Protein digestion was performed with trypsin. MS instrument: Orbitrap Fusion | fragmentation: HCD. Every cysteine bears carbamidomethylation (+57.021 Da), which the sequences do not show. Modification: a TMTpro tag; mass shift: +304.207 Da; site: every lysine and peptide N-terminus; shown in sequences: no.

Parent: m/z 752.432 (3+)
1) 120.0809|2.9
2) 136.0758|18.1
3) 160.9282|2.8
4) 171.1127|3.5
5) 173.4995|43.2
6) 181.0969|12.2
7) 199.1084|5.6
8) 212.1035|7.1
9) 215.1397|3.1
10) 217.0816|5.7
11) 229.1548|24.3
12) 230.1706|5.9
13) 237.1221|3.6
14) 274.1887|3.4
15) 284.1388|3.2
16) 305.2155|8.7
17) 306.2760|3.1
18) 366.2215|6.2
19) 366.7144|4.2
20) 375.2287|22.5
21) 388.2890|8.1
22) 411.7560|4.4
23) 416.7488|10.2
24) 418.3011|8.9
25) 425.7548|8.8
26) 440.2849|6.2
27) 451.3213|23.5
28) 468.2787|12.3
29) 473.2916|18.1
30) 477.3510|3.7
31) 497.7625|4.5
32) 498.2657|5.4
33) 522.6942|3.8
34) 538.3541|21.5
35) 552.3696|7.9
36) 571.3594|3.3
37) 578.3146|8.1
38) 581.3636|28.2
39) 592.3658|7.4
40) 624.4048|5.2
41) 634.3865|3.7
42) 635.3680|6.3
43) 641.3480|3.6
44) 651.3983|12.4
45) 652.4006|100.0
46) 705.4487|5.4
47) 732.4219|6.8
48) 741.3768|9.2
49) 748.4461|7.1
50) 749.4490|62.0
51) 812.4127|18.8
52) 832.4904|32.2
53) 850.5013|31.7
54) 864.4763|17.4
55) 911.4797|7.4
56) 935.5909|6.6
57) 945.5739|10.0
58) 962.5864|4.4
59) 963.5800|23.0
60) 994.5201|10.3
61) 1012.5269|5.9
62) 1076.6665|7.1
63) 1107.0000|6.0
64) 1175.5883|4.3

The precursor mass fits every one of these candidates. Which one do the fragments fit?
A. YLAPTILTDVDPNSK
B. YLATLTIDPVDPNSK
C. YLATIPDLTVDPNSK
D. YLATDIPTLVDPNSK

Chosen: A (YLAPTILTDVDPNSK). Count the b and y ions that match: 11 for A, 8 for B, 9 for C and 8 for D.

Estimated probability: 0.99
Ions assigned: 451.32 is y1 | 538.35 is y2 | 375.23 is y4^2+ | 864.48 is y5 | 468.28 is b1 | 581.36 is b2 | 652.40 is b3 | 749.45 is b4 | 850.50 is b5 | 963.58 is b6 | 1076.67 is b7 | 635.37 is y3-NH3 | 732.42 is y4-NH3 | 366.22 is y4-H2O^2+ | 366.71 is y4-NH3^2+ | 634.39 is b3-H2O | 832.49 is b5-H2O | 945.57 is b6-H2O | 440.28 is a1 | 624.40 is a3 | 935.59 is a6 | 171.11 is int PT-CO | 181.10 is int PT-H2O | 199.11 is int PT | 212.10 is int PN | 215.14 is int TI | 217.08 is int TD | 641.35 is int PTILTD | 136.08 is Y immonium | 305.22 is intact tag